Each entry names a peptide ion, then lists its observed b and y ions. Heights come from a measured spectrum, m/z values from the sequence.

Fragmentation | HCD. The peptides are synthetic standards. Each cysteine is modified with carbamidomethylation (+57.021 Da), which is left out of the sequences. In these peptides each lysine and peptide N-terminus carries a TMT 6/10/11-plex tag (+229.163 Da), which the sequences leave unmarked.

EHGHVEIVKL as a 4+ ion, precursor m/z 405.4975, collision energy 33
132.102 ... 13 "y1"
306.826 ... 3 "b6+++"
345.680 ... 56 "b4++"
359.213 ... 2 "b1"
395.214 ... 25 "b5++"
459.735 ... 100 "b6++"
489.360 ... 44 "y2"
496.272 ... 4 "b2"
496.629 ... 8 "b9+++"
516.277 ... 15 "b7++"
553.293 ... 10 "b3"
565.811 ... 1 "b8++"
588.428 ... 4 "y3"
690.352 ... 7 "b4"

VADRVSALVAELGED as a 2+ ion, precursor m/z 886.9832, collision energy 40
134.045 ... 5 "y1"
263.087 ... 4 "y2"
320.109 ... 5 "y3"
329.239 ... 12 "b1"
400.276 ... 5 "b2"
464.774 ... 19 "b7++"
515.303 ... 26 "b3"
521.316 ... 72 "b8++"
570.851 ... 64 "b9++"
606.369 ... 82 "b10++"
670.890 ... 100 "b11++"
671.404 ... 53 "b4"
727.432 ... 10 "b12++"
755.943 ... 11 "b13++"
820.464 ... 4 "b14++"
857.504 ... 5 "b6"
928.541 ... 8 "b7"
1041.625 ... 20 "b8"
1140.694 ... 12 "b9"
1211.731 ... 11 "b10"
1258.664 ... 7 "y12"
1340.774 ... 17 "b11"
1444.728 ... 4 "y14"

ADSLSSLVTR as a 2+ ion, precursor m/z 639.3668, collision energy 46
175.119 ... 100 "y1"
276.167 ... 17 "y2"
301.207 ... 21 "b1"
375.235 ... 6 "y3"
416.234 ... 55 "b2"
488.319 ... 5 "y4"
503.266 ... 63 "b3"
575.351 ... 19 "y5"
616.350 ... 32 "b4"
662.383 ... 7 "y6"
703.382 ... 39 "b5"
775.467 ... 6 "y7"
790.414 ... 48 "b6"
862.499 ... 33 "y8"
903.498 ... 9 "b7"
977.526 ... 5 "y9"

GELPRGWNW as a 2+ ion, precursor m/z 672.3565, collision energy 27
205.097 ... 11 "y1"
287.192 ... 6 "b1"
319.140 ... 22 "y2"
391.740 ... 39 "b5++"
416.234 ... 44 "b2"
420.250 ... 5 "b6++"
513.290 ... 8 "b7++"
529.318 ... 71 "b3"
570.312 ... 100 "b8++"
782.472 ... 10 "b5"
815.395 ... 28 "y6"
839.494 ... 7 "b6"
928.479 ... 53 "y7"
1025.573 ... 7 "b7"
1057.521 ... 14 "y8"
1139.616 ... 7 "b8"

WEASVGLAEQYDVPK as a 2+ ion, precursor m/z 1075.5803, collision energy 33
376.276 ... 13 "y1"
416.250 ... 11 "b1"
473.328 ... 100 "y2"
545.292 ... 18 "b2"
572.397 ... 31 "y3"
616.329 ... 12 "b3"
687.424 ... 6 "y4"
703.361 ... 16 "b4"
802.430 ... 13 "b5"
803.438 ... 5 "y13++"
850.487 ... 4 "y5"
859.451 ... 12 "b6"
972.535 ... 11 "b7"
978.546 ... 3 "y6"
1043.572 ... 8 "b8"
1107.588 ... 3 "y7"
1172.615 ... 6 "b9"
1178.625 ... 4 "y8"
1300.673 ... 4 "b10"
1348.731 ... 5 "y10"
1534.831 ... 1 "y12"
1578.764 ... 9 "b12"
1677.832 ... 3 "b13"

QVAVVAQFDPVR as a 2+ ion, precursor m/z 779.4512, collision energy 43
175.119 ... 42 "y1"
274.187 ... 2 "y2"
358.229 ... 40 "b1"
371.240 ... 100 "y3"
457.297 ... 24 "b2"
528.334 ... 35 "b3"
627.403 ... 27 "b4"
726.471 ... 11 "b5"
797.508 ... 5 "b6"
832.431 ... 2 "y7"
925.567 ... 2 "b7"
931.500 ... 1 "y8"
1101.605 ... 2 "y10"
1200.674 ... 2 "y11"

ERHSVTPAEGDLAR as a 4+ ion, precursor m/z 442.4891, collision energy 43
175.119 ... 85 "y1"
180.124 ... 2 "y3++"
218.129 ... 1 "b3+++"
246.156 ... 66 "y2"
258.161 ... 4 "b2++"
313.845 ... 2 "b6+++"
326.690 ... 14 "b3++"
346.196 ... 6 "b7+++"
359.240 ... 100 "y3"
370.206 ... 62 "b4++"
419.740 ... 60 "b5++"
470.264 ... 98 "b6++"
474.267 ... 19 "y4"
515.314 ... 9 "b2"
518.790 ... 19 "b7++"
531.289 ... 58 "y5"
554.309 ... 19 "b8++"
618.830 ... 1 "b9++"
660.331 ... 19 "y6"
731.368 ... 5 "y7"
739.405 ... 4 "b4"
838.473 ... 2 "b5"
939.521 ... 2 "b6"

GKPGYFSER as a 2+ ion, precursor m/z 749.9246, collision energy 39
175.119 ... 100 "y1"
287.192 ... 15 "b1"
304.162 ... 7 "y2"
391.194 ... 8 "y3"
399.766 ... 7 "b4++"
481.297 ... 20 "b5++"
538.262 ... 13 "y4"
554.831 ... 20 "b6++"
598.347 ... 15 "b7++"
606.832 ... 6 "y8++"
644.450 ... 53 "b2"
662.869 ... 28 "b8++"
701.325 ... 5 "y5"
758.347 ... 5 "y6"
798.524 ... 3 "b4"
855.400 ... 60 "y7"
961.587 ... 6 "b5"
1108.656 ... 5 "b6"
1195.688 ... 6 "b7"
1212.657 ... 5 "y8"
1324.730 ... 46 "b8"

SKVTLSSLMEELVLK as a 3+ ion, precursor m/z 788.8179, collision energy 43
317.202 ... 3 "b1"
337.734 ... 6 "b2++"
376.276 ... 78 "y1"
387.268 ... 13 "b3++"
415.781 ... 7 "y5++"
437.792 ... 37 "b4++"
489.360 ... 85 "y2"
494.334 ... 31 "b5++"
537.850 ... 67 "b6++"
581.366 ... 100 "b7++"
588.428 ... 53 "y3"
637.908 ... 63 "b8++"
674.460 ... 7 "b2"
701.512 ... 23 "y4"
703.428 ... 28 "b9++"
767.949 ... 34 "b10++"
773.529 ... 6 "b3"
830.555 ... 16 "y5"
832.471 ... 24 "b11++"
874.576 ... 7 "b4"
889.013 ... 2 "b12++"
959.597 ... 12 "y6"
987.660 ... 6 "b5"
1074.692 ... 6 "b6"
1090.638 ... 6 "y7"
1161.724 ... 6 "b7"
1203.722 ... 2 "y8"
1274.808 ... 3 "b8"
1377.786 ... 2 "y10"
1405.849 ... 1 "b9"
1534.891 ... 2 "b10"

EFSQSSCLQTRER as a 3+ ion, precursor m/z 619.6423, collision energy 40
175.119 ... 100 "y1"
281.159 ... 3 "y4++"
304.162 ... 19 "y2"
359.213 ... 56 "b1"
401.730 ... 4 "y6++"
481.745 ... 4 "y7++"
506.281 ... 52 "b2"
525.261 ... 5 "y8++"
561.310 ... 6 "y4"
568.777 ... 7 "y9++"
593.313 ... 63 "b3"
632.807 ... 5 "y10++"
676.323 ... 13 "y11++"
689.369 ... 7 "y5"
721.372 ... 45 "b4"
749.857 ... 21 "y12++"
777.383 ... 7 "b11++"
802.453 ... 6 "y6"
808.404 ... 24 "b5"
841.904 ... 15 "b12++"
895.436 ... 20 "b6"
962.484 ... 4 "y7"
1049.516 ... 4 "y8"
1055.467 ... 14 "b7"
1136.548 ... 4 "y9"
1168.551 ... 5 "b8"

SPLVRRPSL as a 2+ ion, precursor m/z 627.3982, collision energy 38
219.134 ... 4 "y2"
316.187 ... 23 "y3"
317.202 ... 87 "b1"
414.255 ... 2 "b2"
469.301 ... 33 "y8++"
469.809 ... 100 "b6++"
472.288 ... 30 "y4"
518.335 ... 5 "b7++"
527.339 ... 39 "b3"
561.851 ... 49 "b8++"
626.407 ... 24 "b4"
628.389 ... 15 "y5"
727.457 ... 4 "y6"
782.509 ... 9 "b5"
937.594 ... 31 "y8"
938.610 ... 16 "b6"

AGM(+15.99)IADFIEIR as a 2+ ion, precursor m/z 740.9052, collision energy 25
175.119 ... 30 "y1"
288.203 ... 100 "y2"
301.207 ... 19 "b1"
358.229 ... 3 "b2"
505.264 ... 5 "b3"
677.398 ... 84 "y5"
689.385 ... 3 "b5"
804.412 ... 59 "b6"
863.462 ... 5 "y7"
951.481 ... 5 "b7"
976.546 ... 5 "y8"
1064.565 ... 5 "b8"
1193.607 ... 32 "b9"
1306.691 ... 5 "b10"

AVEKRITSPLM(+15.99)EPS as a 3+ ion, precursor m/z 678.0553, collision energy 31
106.050 ... 6 "y1"
203.103 ... 100 "y2"
777.493 ... 18 "b10++"
851.010 ... 18 "b11++"
915.532 ... 35 "b12++"